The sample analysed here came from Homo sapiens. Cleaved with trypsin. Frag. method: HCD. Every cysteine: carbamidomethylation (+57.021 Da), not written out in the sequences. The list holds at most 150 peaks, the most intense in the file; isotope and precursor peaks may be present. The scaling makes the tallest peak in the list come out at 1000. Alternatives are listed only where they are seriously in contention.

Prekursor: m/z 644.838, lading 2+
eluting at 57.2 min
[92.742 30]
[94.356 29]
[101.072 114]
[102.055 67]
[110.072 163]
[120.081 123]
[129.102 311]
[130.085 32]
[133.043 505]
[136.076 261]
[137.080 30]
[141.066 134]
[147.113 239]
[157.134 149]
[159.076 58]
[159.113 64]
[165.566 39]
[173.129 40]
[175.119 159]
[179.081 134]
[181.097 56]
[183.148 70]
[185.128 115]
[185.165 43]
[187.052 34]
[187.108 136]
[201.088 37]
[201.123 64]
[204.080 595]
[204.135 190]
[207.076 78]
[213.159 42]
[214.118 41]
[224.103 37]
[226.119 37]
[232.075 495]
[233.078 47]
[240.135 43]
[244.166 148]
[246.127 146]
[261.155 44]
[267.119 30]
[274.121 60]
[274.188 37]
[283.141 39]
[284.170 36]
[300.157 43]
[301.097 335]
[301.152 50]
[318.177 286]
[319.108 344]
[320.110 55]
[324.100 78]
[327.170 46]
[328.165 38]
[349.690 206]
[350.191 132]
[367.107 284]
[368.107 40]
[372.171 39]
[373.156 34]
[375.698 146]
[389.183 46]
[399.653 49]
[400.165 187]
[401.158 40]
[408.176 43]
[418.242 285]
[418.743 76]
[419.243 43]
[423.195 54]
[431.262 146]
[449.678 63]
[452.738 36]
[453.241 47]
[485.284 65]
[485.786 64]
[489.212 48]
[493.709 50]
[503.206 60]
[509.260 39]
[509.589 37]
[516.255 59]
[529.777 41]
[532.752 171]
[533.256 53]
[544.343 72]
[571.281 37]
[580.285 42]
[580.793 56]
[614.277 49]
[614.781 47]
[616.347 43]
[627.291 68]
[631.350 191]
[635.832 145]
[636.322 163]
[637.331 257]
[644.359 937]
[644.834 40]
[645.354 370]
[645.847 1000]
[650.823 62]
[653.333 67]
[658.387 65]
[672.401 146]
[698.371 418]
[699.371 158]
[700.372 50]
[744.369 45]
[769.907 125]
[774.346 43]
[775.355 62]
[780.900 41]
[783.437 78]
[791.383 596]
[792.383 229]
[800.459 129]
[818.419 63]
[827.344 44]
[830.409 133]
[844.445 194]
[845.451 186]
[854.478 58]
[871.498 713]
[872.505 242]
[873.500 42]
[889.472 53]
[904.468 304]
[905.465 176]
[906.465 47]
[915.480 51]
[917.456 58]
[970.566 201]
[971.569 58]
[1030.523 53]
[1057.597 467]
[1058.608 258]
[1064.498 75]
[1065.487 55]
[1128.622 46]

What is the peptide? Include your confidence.
CASVAQQLLNGK
Conf.: 99%

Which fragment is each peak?
mz,ion
101.07,immonium Q
129.10,y1-H2O
130.09,y1-NH3
133.04,a1
141.07,internal AS-H2O
147.11,y1
159.08,internal AS
187.11,y2-NH3
204.08,a2
204.14,y2
232.08,b2
233.08,b2 isotope
301.10,b3-H2O
301.15,y3-NH3
318.18,y3
319.11,b3
320.11,b3 isotope
400.17,b4-H2O
431.26,y4
489.21,b5
544.34,y5
635.83,prec-H2O 2+
636.32,prec-NH3 2+
644.83,prec 2+
672.40,y6
783.44,y7-NH3
800.46,y7
854.48,y8-NH3
871.50,y8
872.51,y8 isotope
970.57,y9
971.57,y9 isotope
1057.60,y10
1058.61,y10 isotope
1128.62,y11

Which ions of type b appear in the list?
b2, b3 and b5.

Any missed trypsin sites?
No missed sites.